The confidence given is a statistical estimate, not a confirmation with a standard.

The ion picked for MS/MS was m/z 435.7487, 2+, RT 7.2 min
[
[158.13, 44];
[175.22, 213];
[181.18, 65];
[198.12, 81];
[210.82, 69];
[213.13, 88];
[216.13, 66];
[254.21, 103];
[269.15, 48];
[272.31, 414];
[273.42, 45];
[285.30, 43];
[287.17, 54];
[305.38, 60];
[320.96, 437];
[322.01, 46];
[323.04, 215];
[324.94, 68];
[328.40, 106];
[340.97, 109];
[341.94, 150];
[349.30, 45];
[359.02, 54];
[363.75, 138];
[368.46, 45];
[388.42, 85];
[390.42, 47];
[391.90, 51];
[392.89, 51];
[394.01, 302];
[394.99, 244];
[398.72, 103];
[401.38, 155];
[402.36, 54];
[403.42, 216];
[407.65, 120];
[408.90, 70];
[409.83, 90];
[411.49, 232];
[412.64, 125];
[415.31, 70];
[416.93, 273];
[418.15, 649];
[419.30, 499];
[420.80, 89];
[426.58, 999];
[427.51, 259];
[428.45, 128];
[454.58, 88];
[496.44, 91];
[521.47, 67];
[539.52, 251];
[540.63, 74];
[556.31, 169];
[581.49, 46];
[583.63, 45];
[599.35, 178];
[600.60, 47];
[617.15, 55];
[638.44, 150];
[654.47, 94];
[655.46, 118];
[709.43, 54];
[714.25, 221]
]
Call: GSAVQRPR (99%)
PTMs: none; Precursor error: -0.3 ppm; Intensity explained: 31%; Bonds covered: 5 of 7; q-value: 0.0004; Neutral mass: 869.483 Da; Stretches of unproven order: G1-S2, Q5-R6
Assigned peaks:
[
[158.13, 44] = y1-NH3+;
[175.22, 213] = y1+;
[181.18, 65] = none;
[198.12, 81] = b3-H2O+;
[210.82, 69] = none;
[213.13, 88] = none;
[216.13, 66] = b3+;
[254.21, 103] = y2-H2O+;
[269.15, 48] = none;
[272.31, 414] = y2+;
[273.42, 45] = none;
[285.30, 43] = none;
[287.17, 54] = none;
[305.38, 60] = none;
[320.96, 437] = none;
[322.01, 46] = none;
[323.04, 215] = none;
[324.94, 68] = none;
[328.40, 106] = y5++;
[340.97, 109] = none;
[341.94, 150] = none;
[349.30, 45] = none;
[359.02, 54] = none;
[363.75, 138] = y6++;
[368.46, 45] = none;
[388.42, 85] = none;
[390.42, 47] = none;
[391.90, 51] = none;
[392.89, 51] = none;
[394.01, 302] = none;
[394.99, 244] = none;
[398.72, 103] = none;
[401.38, 155] = none;
[402.36, 54] = none;
[403.42, 216] = none;
[407.65, 120] = none;
[408.90, 70] = none;
[409.83, 90] = none;
[411.49, 232] = none;
[412.64, 125] = none;
[415.31, 70] = a5+;
[416.93, 273] = none;
[418.15, 649] = none;
[419.30, 499] = none;
[420.80, 89] = none;
[426.58, 999] = precursor-H2O++;
[427.51, 259] = none;
[428.45, 128] = none;
[454.58, 88] = none;
[496.44, 91] = none;
[521.47, 67] = none;
[539.52, 251] = none;
[540.63, 74] = none;
[556.31, 169] = y4+;
[581.49, 46] = b6-H2O+;
[583.63, 45] = none;
[599.35, 178] = b6+;
[600.60, 47] = none;
[617.15, 55] = none;
[638.44, 150] = y5-NH3+;
[654.47, 94] = none;
[655.46, 118] = y5+;
[709.43, 54] = y6-NH3+;
[714.25, 221] = none
]

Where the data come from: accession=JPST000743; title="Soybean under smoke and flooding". The proteins underwent trypsin digestion. MS used: LTQ Orbitrap. Low-resolution MS/MS; allow 0.5 m/z on fragment masses.